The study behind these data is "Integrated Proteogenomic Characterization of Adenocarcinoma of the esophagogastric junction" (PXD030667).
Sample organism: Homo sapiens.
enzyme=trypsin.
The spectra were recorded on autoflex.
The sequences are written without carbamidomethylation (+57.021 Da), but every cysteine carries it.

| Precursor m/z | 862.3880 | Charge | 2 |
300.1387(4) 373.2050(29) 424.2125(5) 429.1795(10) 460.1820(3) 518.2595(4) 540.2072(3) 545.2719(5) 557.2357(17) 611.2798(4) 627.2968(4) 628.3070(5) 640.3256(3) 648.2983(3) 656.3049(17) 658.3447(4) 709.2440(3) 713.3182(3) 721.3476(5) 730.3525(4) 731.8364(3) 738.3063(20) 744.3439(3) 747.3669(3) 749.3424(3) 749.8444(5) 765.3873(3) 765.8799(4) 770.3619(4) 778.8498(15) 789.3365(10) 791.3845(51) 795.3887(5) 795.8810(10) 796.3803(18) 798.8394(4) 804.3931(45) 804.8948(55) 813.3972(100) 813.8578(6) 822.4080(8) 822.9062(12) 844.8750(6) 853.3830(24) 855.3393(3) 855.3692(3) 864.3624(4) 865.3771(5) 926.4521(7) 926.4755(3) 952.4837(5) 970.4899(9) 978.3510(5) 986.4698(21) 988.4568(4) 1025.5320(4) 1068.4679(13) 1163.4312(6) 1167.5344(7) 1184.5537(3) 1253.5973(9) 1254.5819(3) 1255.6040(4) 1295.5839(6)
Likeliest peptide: PAMEQVSSRPTS[Phospho]PEK (prob. 98%)
Modifications: phosphorylation on S12
Formula: C68H115N20O28PS
Theoretical neutral mass: 1722.7648 Da
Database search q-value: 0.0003
Protein: Protein transport protein Sec16A (SEC16A, O15027)
Residues: 1430-1444
Fragment matches: {"300.1387": "b_3", "373.2050": "y_3", "429.1795": "b_4", "460.1820": "int AMEQ", "540.2072": "y_4", "557.2357": "b_5", "627.2968": "b_12-H3PO4++", "628.3070": "a_6", "640.3256": "y_6-H3PO4", "648.2983": "y_11++", "656.3049": "b_6", "738.3063": "y_6", "789.3365": "b_14++", "813.3972": "precursor-H3PO4++", "813.8578": "y_14++", "853.3830": "precursor-H2O++", "970.4899": "y_9-H3PO4", "986.4698": "b_9", "1068.4679": "y_9", "1167.5344": "y_10", "1184.5537": "b_11", "1253.5973": "b_12-H3PO4", "1295.5839": "y_11"}